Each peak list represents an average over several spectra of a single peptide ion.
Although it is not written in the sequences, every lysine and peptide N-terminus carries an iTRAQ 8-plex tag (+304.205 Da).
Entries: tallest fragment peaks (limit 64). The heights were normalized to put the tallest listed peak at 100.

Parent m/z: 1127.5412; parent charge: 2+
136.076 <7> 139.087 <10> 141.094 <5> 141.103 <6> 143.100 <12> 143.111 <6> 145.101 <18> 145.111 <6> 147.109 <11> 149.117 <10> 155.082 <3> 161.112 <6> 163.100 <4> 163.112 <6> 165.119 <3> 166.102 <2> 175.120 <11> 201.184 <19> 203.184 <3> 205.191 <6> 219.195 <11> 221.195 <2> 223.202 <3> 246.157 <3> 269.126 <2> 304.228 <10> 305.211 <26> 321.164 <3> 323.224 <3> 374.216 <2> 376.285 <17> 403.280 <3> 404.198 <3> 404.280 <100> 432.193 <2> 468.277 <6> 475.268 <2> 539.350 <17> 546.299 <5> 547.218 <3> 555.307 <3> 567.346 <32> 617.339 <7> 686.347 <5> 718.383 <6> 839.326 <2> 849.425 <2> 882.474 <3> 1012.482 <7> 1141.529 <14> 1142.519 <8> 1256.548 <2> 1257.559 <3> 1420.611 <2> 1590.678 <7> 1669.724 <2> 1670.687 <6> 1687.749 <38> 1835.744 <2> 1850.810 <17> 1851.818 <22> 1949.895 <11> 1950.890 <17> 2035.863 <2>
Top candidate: VYPGNYDEYMTAATQAR
Confidence: near certain, 99%
Next best: -
Chemical formula: C92[13C]7H148N25[15N]O32S | Residues the ladder does not order: G4-Y6
Assigned peaks: 175.120 y1, 246.157 y2, 374.216 y3, 475.268 y4, 546.299 y5, 617.339 y6, 718.383 y7, 849.425 y8, 1012.482 y9, 1141.529 y10, 1256.548 y11, 1590.678 y14, 1687.749 y15, 1850.810 y16, 404.280 b1, 567.346 b2, 1669.724 y15-H2O, 1670.687 y15-NH3, 376.285 a1, 539.350 a2, 155.082 int. PG, 269.126 int. PGN, 432.193 int. YPGN, 547.218 int. PGNYD, 136.076 immonium Y, 305.211 intact tag, 1142.519 y10+i, 1257.559 y11+i, 1851.818 y16+i

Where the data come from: Species sampled: Escherichia coli. The fragments were produced by HCD.